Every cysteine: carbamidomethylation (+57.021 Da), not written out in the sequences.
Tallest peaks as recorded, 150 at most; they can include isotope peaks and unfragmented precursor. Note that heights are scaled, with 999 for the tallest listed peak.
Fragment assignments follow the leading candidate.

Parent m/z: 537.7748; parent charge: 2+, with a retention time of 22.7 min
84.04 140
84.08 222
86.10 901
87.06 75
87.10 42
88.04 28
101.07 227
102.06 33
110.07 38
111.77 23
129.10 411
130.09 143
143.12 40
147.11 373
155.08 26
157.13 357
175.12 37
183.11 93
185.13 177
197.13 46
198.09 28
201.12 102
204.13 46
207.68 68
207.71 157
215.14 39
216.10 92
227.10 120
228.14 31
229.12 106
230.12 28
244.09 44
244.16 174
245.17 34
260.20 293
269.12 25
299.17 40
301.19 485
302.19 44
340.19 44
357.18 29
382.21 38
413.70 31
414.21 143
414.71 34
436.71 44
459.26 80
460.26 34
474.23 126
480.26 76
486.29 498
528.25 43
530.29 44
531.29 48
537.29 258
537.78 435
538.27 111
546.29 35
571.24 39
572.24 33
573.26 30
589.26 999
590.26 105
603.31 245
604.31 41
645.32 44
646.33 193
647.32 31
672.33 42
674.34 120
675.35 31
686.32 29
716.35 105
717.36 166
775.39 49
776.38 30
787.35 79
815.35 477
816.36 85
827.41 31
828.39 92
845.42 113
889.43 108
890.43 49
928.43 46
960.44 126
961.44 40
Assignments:
147.11,y1+ +K
260.20,y2+ +I
486.29,y4+ +PE
480.26,y8++
474.23,b4+
589.26,b5+ +D
815.35,b7+ +PE
928.43,b8+ +I
129.10,y1-H2O+
130.09,y1-NH3+
88.04,a1+
227.10,int(PE)
340.19,int(PEI)
84.04,immonium E-H2O
84.08,immonium K-NH3
86.10,immonium L/I
102.06,immonium E
87.10,immonium L/I 13C
590.26,b5+ 13C
816.36,b7+ 13C
Ranked matches:
  DRTTDPEIK, probability 0.99
Molecular formula: C44H75N13O18
Theoretical neutral mass: 1073.5353 Da
Bond coverage: 5 of 8
Species: Amycolatopsis mediterranei
Probably mixed in: ALNTAGSGTPGK/2 at m/z 537.28, with b2+ 185.13, y2+ 204.13, b3+ 299.17, y3+ 301.19, y5+ 459.26, y6+ 546.29, y7+ 603.31, b8+ 672.33, y8+ 674.34, y9+ 775.39, y10+ 889.43

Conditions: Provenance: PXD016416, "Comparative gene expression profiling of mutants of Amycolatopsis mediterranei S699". Source species: Amycolatopsis mediterranei S699. Recorded for this sample: material: cells. Proteins were digested with trypsin. Data were collected on Q Exactive.